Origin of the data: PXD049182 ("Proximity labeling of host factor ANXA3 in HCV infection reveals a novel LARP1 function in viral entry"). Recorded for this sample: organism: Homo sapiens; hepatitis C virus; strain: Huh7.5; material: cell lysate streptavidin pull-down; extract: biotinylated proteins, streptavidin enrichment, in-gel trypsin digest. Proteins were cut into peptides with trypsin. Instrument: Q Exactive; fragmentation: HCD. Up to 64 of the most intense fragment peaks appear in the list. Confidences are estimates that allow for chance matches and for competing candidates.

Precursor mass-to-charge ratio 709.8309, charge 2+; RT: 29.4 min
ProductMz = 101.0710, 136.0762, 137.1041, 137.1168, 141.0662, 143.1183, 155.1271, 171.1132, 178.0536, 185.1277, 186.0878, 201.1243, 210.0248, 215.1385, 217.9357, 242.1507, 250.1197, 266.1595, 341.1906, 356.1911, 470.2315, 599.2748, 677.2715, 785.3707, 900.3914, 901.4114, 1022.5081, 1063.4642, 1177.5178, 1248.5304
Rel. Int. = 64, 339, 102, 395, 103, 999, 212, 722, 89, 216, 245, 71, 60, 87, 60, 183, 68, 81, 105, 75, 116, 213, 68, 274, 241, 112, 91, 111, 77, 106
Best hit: AVANYDSVEEGEK[Label:13C(6)15N(2)] (almost certain, 99%)
Modifications: a heavy SILAC label on K13
Cleavages seen: 9 of 12
Source protein: Peroxisomal multifunctional enzyme type 2 (HSD17B4, P51659)
Protein positions: 69-81
Precursor neutral mass: 1417.647 Da
Stretches of unproven order: A1-V2, S7-V8, G11-E12
Labelled peaks: imm. Y (136.08), y1-H2O+ (137.12), a2+ (143.12), y1+ (155.13), b2+ (171.11), AN internal (186.09), b3+ (242.15), y2-H2O+ (266.16), y3+ (341.19), b4+ (356.19), y4+ (470.23), y5+ (599.27), y7+ (785.37), y8+ (900.39), y9+ (1063.46), y10+ (1177.52), y11+ (1248.53)